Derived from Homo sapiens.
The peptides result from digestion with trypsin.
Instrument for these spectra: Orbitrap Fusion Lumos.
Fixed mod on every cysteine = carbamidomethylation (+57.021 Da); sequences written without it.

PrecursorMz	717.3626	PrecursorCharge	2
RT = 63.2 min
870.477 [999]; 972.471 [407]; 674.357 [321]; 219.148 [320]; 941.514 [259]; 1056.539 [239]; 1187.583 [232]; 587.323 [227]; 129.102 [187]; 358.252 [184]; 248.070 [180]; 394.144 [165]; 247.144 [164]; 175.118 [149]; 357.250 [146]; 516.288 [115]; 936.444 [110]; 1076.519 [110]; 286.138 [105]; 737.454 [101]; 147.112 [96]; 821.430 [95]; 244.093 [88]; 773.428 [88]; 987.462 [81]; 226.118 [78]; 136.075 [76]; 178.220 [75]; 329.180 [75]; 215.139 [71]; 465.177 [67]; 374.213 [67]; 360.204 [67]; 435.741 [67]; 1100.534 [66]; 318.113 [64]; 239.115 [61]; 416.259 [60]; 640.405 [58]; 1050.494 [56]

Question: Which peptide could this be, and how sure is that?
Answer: VFMDAPVSGGVGAAR
Match probability: 99%

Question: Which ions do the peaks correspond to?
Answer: 175.118 y1; 374.213 y4; 587.323 y7; 674.357 y8; 773.428 y9; 870.477 y10; 435.741 y10^2+; 941.514 y11; 1056.539 y12; 1187.583 y13; 247.144 b2; 219.148 a2; 318.113 int. MDA; 394.144 int. FMD; 465.177 int. FMDA